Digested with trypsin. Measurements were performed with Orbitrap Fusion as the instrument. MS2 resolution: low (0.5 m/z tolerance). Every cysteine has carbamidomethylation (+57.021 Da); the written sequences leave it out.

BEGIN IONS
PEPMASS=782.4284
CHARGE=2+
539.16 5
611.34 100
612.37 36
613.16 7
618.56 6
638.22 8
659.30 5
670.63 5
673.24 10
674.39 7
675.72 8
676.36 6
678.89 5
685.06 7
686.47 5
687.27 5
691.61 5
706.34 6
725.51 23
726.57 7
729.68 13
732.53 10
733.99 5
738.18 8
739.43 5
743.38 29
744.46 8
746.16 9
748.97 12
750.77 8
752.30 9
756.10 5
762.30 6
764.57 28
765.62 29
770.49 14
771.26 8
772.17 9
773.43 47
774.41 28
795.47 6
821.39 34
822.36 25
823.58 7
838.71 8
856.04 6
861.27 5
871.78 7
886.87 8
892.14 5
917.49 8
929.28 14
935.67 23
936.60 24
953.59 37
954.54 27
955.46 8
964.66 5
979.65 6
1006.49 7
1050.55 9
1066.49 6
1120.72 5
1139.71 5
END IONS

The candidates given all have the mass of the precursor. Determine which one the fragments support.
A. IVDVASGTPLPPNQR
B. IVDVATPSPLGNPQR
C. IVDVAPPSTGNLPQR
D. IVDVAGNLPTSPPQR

Option A: IVDVASGTPLPPNQR. Matched b and y ion counts: 10 for A, 5 for B, 4 for C and 5 for D.

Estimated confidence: confident, 99%
Fragment ions: 611.34 y5 | 821.39 y7 | 1066.49 y10 | 676.36 y13²⁺ | 743.38 b8 | 953.59 b10 | 1050.55 b11 | 706.34 y6-H2O | 773.43 prec-H2O²⁺ | 612.37 y5 iso1 | 744.46 b8 iso1 | 954.54 b10 iso1